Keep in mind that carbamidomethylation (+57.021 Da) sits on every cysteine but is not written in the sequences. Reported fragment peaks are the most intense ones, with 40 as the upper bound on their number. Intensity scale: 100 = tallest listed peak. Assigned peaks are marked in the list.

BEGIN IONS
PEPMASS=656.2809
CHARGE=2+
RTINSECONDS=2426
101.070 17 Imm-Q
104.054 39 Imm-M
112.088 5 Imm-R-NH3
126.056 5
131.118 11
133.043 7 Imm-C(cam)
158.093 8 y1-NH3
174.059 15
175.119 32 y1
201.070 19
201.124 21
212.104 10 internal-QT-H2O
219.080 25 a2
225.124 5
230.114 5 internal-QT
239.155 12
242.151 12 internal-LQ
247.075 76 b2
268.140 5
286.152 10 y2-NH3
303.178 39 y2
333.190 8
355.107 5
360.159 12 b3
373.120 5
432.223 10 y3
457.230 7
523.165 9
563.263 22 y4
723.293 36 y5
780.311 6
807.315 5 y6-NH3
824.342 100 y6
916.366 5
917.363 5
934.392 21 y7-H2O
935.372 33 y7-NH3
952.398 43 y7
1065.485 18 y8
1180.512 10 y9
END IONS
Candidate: MDLQTCMEQR
Assignment confidence: firm
Other candidates: n/a
Modifications: only the fixed ones; Calculated monoisotopic mass: 1310.5417 Da; Precursor error: +4.2 ppm; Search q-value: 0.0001; Protein: Nitroreductase domain-containing protein (HMPREF9195_00928, A0AA87NMA9); Measured neutral mass: 1310.547 Da

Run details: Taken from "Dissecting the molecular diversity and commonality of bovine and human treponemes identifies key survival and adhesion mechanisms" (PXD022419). The sample: organism: Treponema sp. T19; material: cell pellet. Proteolysis: trypsin. The measurements were made on Q Exactive.